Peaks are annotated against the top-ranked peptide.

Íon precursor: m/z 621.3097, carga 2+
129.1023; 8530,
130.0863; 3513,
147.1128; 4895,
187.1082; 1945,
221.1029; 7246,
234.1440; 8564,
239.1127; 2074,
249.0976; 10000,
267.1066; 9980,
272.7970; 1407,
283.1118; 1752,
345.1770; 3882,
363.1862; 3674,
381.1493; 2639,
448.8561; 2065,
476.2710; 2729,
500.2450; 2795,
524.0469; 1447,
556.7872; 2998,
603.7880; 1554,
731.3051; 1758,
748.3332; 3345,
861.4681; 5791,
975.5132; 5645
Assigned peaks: 147.1128 [y1]; 234.1440 [y2]; 363.1862 [y3]; 476.2710 [y4]; 861.4681 [y8]; 975.5132 [y9]; 556.7872 [y10^2]; 267.1066 [b2]; 381.1493 [b3]; 129.1023 [y1-H2O]; 130.0863 [y1-NH3]; 345.1770 [y3-H2O]; 249.0976 [b2-H2O]; 748.3332 [b7-H2O]; 239.1127 [a2]
Match: EHNGTNLIESK
Assignment confidence: confident
Mods: none; Molecular formula: C51H84N16O20; Monoisotopic mass: 1240.6048 Da; Bond coverage: 7 of 10

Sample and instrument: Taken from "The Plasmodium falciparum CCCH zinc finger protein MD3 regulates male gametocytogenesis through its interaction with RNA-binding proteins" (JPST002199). Sample details: organism: Plasmodium falciparum. The proteins were cleaved with trypsin. Fragmentation: HCD.